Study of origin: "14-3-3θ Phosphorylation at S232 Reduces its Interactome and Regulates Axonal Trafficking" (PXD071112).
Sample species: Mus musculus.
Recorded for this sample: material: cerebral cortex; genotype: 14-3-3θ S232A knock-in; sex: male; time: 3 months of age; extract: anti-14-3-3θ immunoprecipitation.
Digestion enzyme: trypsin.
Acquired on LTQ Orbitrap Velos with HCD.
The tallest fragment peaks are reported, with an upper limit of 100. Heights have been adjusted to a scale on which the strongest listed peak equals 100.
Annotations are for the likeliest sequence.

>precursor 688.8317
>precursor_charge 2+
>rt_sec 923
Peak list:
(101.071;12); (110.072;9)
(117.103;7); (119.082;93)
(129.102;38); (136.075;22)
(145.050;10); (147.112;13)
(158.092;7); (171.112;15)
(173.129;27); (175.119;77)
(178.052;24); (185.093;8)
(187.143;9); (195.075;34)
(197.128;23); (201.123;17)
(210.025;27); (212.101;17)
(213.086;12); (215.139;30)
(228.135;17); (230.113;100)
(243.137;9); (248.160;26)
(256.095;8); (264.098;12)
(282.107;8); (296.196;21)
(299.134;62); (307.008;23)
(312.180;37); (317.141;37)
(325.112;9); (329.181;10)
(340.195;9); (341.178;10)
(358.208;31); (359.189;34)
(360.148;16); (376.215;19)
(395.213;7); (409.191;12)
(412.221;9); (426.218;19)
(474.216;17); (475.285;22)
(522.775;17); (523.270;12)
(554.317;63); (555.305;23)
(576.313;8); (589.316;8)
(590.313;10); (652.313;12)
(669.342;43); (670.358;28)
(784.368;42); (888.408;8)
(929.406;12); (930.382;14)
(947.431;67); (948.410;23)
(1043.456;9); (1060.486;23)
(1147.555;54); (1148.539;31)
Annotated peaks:
- 101.071: Q immonium
- 110.072: H immonium
- 136.075: Y immonium
- 158.092: y1-NH3
- 173.129: int SI-CO
- 175.119: y1
- 201.123: int SI
- 212.101: b2-H2O
- 213.086: b2-NH3
- 230.113: b2
- 299.134: b3-H2O
- 312.180: y2
- 317.141: b3
- 329.181: int QSI
- 409.191: y3-NH3
- 412.221: b4-H2O
- 426.218: y3
- 474.216: y7++
- 554.317: y4
- 652.313: y5-NH3
- 669.342: y5
- 784.368: y6
- 929.406: y7-H2O
- 930.382: y7-NH3
- 947.431: y7
- 1060.486: y8
- 1147.555: y9
- 1148.539: y9 isotope
Top hit: TQSIYDDKNHR
Probability correct: 99%
Modifications: none | Monoisotopic mass: 1375.6480 Da | Mass error: +0.6 ppm | Explained intensity: 53% | Backbone bonds with an ion: 9 of 10 | Neutral mass: 1375.649 Da